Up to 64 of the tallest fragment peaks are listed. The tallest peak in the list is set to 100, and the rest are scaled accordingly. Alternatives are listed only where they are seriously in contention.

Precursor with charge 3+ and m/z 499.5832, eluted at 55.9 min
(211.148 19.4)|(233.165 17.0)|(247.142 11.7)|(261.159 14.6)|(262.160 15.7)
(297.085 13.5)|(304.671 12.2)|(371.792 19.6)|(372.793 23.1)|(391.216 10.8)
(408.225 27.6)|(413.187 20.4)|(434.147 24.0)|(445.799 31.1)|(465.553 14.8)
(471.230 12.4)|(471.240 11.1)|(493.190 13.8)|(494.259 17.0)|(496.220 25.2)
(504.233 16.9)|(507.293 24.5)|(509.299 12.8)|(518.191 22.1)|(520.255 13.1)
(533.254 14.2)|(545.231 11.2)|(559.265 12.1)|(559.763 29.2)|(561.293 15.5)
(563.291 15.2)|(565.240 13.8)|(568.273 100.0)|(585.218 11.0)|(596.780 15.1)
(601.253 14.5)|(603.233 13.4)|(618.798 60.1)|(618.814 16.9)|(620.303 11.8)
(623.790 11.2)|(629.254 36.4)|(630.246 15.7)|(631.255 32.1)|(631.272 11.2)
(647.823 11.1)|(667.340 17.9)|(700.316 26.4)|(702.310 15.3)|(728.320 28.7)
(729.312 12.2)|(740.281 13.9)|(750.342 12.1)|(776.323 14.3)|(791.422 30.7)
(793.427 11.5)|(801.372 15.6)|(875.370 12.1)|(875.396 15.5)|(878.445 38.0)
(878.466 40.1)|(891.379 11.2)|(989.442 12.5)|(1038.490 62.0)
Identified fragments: 568.273 y9++, 1038.490 y8, 618.798 b10++, 878.445 y7, 629.254 internal-PC(+57.02)SFH, 791.422 y6, 559.763 y9-NH3++, 728.320 internal-PC(+57.02)SFHV, 408.225 y3, 507.293 y4, 233.165 a2, 261.159 b2, 559.265 y9-H2O++
Proposed peptide: FITPC(+57.02)SFHVFNK
Certainty: confident, 99%
Alternative assignments: none close
Modifications: carbamidomethylation on C5; Elemental formula: C71H101N17O17S; Calculated monoisotopic mass: 1495.7282 Da; Intensity explained: 37%; Neutral mass: 1495.728 Da; Order not shown by the fragments: F1-I2, F7-H8, N11-K12

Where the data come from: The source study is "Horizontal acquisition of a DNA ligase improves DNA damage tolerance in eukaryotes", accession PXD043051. The sample derives from Adineta vaga. Sample details: material: whole animal soluble protein extract. Digested with trypsin. Mass spectrometer: timsTOF Pro.